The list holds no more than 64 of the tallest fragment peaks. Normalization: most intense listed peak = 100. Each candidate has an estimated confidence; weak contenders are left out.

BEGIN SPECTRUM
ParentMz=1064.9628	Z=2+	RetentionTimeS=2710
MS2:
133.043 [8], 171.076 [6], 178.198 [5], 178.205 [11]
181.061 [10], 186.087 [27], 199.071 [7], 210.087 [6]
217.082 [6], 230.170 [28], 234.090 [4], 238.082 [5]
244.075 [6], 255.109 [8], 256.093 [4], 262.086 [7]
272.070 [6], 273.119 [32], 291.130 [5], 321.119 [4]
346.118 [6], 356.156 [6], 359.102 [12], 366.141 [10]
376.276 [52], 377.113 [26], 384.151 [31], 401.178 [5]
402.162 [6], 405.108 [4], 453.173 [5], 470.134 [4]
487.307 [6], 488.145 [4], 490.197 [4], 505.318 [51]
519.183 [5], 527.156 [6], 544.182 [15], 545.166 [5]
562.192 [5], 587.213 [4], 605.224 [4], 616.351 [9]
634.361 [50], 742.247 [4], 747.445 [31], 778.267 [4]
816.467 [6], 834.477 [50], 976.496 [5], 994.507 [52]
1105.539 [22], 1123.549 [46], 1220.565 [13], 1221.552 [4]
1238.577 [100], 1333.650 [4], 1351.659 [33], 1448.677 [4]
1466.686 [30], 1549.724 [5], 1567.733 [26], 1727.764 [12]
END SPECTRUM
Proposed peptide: ESGQC(cam)TDIDEC(cam)SLEEK(tmt)
Conf.: 99%
Chemical formula: C81[13C]4H138N21[15N]O37S2
Monoisotopic mass: 2127.9139 Da
Mass error: -1.3 ppm
Intensity explained: 88%
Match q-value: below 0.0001
Protein match: Protein disulfide isomerase Creld2 (Creld2, Q9CYA0)
Neutral mass: 2127.911 Da
Annotation: {"133.043": "C(cam) immonium", "186.087": "GQ internal", "199.071": "b2-H2O", "217.082": "b2", "230.170": "whole tag", "234.090": "C(cam)T-CO internal", "244.075": "C(cam)T-H2O internal", "255.109": "SGQ-H2O internal", "256.093": "b3-H2O", "262.086": "C(cam)T internal", "273.119": "SGQ internal", "346.118": "GQC(cam) internal", "359.102": "C(cam)TD-H2O internal", "376.276": "y1", "377.113": "C(cam)TD internal", "384.151": "b4-H2O", "402.162": "b4", "405.108": "DEC(cam) internal", "487.307": "y2-H2O", "490.197": "C(cam)TDI internal", "505.318": "y2", "544.182": "b5-H2O", "545.166": "b5-NH3", "562.192": "b5", "616.351": "y3-H2O", "634.361": "y3", "747.445": "y4", "778.267": "b7", "816.467": "y5-H2O", "834.477": "y5", "976.496": "y6-H2O", "994.507": "y6", "1105.539": "y7-H2O", "1123.549": "y7", "1220.565": "y8-H2O", "1221.552": "y8-NH3", "1238.577": "y8", "1333.650": "y9-H2O", "1351.659": "y9", "1448.677": "y10-H2O", "1466.686": "y10", "1549.724": "y11-H2O", "1567.733": "y11", "1727.764": "y12"}

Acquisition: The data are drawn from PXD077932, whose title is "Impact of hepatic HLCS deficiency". Sample organism: Mus musculus. Sample conditions: run type: fraction series; material: liver; genotype: Hlcs floxed; time: 24 h fasted; tmt mix: eGFP-injected control and iCre-injected Hlcs liver knockout; fraction: 24. Enzyme: trypsin. The mass spectrometer used was Orbitrap Fusion Lumos, with HCD as the fragmentation method.